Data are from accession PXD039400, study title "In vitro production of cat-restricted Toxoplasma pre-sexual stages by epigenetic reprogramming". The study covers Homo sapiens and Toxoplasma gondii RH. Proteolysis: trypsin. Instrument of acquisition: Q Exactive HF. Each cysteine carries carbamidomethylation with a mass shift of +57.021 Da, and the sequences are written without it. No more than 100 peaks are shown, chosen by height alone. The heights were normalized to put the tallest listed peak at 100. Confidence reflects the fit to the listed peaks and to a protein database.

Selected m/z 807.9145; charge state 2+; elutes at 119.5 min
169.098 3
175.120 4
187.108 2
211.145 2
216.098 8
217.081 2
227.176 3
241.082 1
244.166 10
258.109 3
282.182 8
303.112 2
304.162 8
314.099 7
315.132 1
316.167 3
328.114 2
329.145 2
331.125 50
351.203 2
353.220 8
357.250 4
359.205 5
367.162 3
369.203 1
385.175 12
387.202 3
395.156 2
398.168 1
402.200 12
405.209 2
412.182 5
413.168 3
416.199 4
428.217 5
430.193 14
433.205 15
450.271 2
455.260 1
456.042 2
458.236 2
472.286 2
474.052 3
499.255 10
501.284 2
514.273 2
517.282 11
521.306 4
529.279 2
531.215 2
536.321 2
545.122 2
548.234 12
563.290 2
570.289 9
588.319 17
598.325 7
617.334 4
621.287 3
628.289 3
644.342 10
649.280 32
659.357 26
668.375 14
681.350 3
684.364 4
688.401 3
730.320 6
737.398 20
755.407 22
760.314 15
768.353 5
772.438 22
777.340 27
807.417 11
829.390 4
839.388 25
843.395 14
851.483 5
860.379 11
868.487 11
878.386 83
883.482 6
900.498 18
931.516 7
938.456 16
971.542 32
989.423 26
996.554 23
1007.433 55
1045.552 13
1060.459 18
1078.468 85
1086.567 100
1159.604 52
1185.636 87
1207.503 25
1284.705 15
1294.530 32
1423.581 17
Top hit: TNDVVDAQLAACLPK
Assignment confidence: 99%
Modifications: only the fixed ones
Theoretical neutral mass: 1613.8083 Da
Backbone bonds with an ion: 12 of 14
Measured neutral mass: 1613.814 Da
Residues the ladder does not order: T1-N2, P14-K15
Annotation:
* 244.166 = y2
* 357.250 = y3
* 517.282 = y4
* 588.319 = y5
* 659.357 = y6
* 772.438 = y7
* 900.498 = y8
* 971.542 = y9
* 1086.567 = y10
* 1185.636 = y11
* 1284.705 = y12
* 216.098 = b2
* 331.125 = b3
* 430.193 = b4
* 843.395 = b8
* 755.407 = y7-NH3
* 883.482 = y8-NH3
* 314.099 = b3-NH3
* 412.182 = b4-H2O
* 413.168 = b4-NH3
* 938.456 = b9-H2O
* 402.200 = a4
* 303.112 = int. AAC
* 315.132 = int. DAQ
* 329.145 = int. NDV
* 416.199 = int. LAAC
* 428.217 = int. NDVV
Looks chimeric with: APLAPAFSIQESEAETQTDEER, charge 3, m/z 807.05; its peaks: b2 169.098, y1 175.120, b3 282.182, y2 304.162, b4 353.220, y3 433.205, b5 450.271, b6 521.306, y4 548.234, y5 649.280, b7 668.375, y6 777.340, y7 878.386, b10 996.554, y8 1007.433, y9 1078.468, y10 1207.503, y12 1423.581